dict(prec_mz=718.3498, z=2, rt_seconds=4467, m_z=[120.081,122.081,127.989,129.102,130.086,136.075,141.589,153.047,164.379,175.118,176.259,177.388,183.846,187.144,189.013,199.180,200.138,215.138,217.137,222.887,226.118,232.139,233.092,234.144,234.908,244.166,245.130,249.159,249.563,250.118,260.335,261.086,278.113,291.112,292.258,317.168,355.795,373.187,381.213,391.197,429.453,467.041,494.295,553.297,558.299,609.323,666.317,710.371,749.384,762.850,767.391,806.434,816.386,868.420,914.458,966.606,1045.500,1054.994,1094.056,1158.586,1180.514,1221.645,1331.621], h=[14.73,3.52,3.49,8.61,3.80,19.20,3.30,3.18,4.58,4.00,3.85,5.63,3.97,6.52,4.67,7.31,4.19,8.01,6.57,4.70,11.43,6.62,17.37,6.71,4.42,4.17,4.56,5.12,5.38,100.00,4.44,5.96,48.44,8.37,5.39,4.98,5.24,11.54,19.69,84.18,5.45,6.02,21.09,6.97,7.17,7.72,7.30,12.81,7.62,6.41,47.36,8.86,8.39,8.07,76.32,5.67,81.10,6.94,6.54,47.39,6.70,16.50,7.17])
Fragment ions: 120.081 F immonium; 129.102 y1-H2O; 130.086 y1-NH3; 136.075 Y immonium; 217.137 internal LM-CO; 234.144 y2; 245.130 internal LM; 250.118 a2; 261.086 b2-NH3; 278.113 b2; 373.187 b3-H2O; 381.213 y3; 391.197 b3; 494.295 y4; 609.323 y5; 710.371 y6; 749.384 y7-H2O; 767.391 y7; 914.458 y8; 1045.500 y9; 1158.586 y10
Match: NYLMFGTDLFSK
Assignment confidence: high
Next best: -
PTMs: none; Calculated mass: 1434.6853 Da; Error: -0.2 ppm; Explained intensity: 70%; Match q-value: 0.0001; From protein: Lipoteichoic acid synthase (ltaS, Q99VQ4); Protein positions: 543-554; Observed mass: 1434.685 Da

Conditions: Species: Staphylococcus aureus. Conditions of this sample: extract: insoluble protein fraction, trypsin digest. Digestion of the proteins employed trypsin. Acquired on Q Exactive.